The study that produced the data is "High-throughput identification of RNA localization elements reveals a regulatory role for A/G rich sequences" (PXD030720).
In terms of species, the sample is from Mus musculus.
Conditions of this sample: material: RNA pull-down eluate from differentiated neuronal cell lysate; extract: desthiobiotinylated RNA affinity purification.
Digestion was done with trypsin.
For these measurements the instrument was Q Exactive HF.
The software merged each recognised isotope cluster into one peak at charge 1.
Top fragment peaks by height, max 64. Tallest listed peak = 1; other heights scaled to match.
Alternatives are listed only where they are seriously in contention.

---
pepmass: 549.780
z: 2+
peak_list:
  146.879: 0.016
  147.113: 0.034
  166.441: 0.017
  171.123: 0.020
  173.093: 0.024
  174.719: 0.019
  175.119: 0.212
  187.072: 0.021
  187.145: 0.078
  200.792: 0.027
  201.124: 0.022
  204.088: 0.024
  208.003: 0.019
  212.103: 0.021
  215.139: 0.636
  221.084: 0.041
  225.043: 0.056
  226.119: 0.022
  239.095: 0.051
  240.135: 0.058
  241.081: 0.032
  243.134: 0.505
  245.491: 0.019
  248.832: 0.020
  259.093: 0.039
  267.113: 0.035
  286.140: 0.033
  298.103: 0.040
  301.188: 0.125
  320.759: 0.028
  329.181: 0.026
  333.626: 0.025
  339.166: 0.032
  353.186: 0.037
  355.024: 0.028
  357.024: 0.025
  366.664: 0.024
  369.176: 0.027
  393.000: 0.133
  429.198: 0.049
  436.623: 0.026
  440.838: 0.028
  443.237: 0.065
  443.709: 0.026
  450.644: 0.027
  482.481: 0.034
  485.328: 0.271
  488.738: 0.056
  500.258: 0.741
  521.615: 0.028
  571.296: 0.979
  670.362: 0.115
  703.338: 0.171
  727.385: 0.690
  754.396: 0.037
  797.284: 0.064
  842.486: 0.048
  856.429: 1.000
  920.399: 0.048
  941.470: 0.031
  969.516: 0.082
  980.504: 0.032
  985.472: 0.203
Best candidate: LEEGVAGGPNR
Assignment confidence: near certain
Also possible: nothing close
Calculated monoisotopic mass: 1097.5465 Da | Intensity explained: 71% | Observed mass: 1097.545 Da
Labelled peaks:
y_1	175.119
internal EG	187.072
internal PN	212.103
a_2	215.139
internal EE-H2O	241.081
b_2	243.134
internal EE	259.093
internal EGV	286.140
b_4	429.198
y_4	443.237
y_5	500.258
y_6	571.296
y_7	670.362
y_8	727.385
y_9	856.429
y_10	985.472